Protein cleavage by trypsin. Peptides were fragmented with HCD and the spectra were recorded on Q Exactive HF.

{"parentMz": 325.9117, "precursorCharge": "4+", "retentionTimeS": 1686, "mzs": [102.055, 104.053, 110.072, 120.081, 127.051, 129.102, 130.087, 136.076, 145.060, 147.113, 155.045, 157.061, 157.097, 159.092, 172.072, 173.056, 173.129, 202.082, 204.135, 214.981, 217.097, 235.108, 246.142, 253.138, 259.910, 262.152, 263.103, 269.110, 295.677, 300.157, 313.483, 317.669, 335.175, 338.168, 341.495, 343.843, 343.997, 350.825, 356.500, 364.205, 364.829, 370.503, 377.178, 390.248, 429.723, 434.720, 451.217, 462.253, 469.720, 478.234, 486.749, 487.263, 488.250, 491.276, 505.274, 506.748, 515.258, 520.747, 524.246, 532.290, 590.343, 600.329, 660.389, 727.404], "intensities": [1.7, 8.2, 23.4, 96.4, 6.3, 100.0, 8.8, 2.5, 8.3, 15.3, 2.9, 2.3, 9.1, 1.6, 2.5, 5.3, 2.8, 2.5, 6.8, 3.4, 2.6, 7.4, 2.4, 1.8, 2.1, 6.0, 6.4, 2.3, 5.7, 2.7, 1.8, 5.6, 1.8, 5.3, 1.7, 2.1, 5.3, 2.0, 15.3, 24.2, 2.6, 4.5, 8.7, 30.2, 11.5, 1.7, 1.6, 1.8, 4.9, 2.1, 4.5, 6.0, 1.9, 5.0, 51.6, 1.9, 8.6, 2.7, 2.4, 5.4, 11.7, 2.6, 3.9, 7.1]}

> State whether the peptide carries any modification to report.
No, none.

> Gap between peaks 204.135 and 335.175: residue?
A gap of 131.040 fits methionine (M), residue mass 131.040.

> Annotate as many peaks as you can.
y1+ +K (147.113), y2+ +G (204.135), y3+ +M (335.175), y4+ +R (491.276), y4++ (246.142), y5+ +V (590.343), y5++ (295.677), y6+ +H (727.404), y6++ (364.205), y7++ +M (429.723), y8++ +N (486.749), y9++ +G (515.258), y9+++ (343.843), b2+ +GV (157.097), y1-NH3+ (130.087), y8-NH3++ (478.234), y9-NH3++ (506.748), a2+ (129.102), int(DG-CO) (145.060), int(GN) (172.072), int(DG) (173.056), immonium M (104.053), immonium H (110.072)

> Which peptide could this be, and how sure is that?
1. GVDGNMHVRMGK: firm